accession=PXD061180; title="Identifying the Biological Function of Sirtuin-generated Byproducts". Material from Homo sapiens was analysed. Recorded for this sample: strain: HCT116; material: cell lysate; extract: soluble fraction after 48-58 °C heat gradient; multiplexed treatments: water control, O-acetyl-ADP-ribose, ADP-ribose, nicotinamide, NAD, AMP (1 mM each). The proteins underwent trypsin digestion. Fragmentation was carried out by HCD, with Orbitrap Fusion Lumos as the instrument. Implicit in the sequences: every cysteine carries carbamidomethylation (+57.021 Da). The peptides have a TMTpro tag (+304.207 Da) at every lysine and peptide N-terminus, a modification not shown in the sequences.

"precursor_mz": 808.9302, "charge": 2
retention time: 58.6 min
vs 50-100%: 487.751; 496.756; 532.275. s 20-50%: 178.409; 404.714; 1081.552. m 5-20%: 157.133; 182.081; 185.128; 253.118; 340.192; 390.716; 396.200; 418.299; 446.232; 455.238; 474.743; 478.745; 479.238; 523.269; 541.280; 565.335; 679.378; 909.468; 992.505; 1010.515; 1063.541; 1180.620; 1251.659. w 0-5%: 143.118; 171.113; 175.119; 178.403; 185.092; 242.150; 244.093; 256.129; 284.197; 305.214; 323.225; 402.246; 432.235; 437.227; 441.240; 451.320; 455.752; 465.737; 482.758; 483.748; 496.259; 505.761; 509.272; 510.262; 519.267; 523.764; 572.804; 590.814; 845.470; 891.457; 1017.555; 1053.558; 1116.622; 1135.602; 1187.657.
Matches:
1. LM(+15.99)NETTAVALAY (confidence 99%)
Modifications: oxidation on M2 | Molecular formula: C65[13C]7H118N14[15N]2O23S | Monoisotopic mass: 1615.8452 Da | Explained intensity: 24% | Backbone bonds with an ion: 10 of 11 | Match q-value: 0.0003 | Cleavage: one end was not made by the enzyme | Residues whose order the peaks leave open: E4-T5
Labelled peaks: 182.081 (y1); 242.150 (internal-AVA); 253.118 (y2); 284.197 (internal-VAL); 305.214 (cleaved tag); 418.299 (b1); 565.335 (b2); 679.378 (b3); 845.470 (b5-64); 891.457 (b5-18); 909.468 (b5); 992.505 (b6-18); 1010.515 (b6); 1017.555 (b7-64); 1053.558 (a7); 1063.541 (b7-18); 1081.552 (b7); 1116.622 (b8-64); 1180.620 (b8); 1187.657 (b9-64); 1251.659 (b9)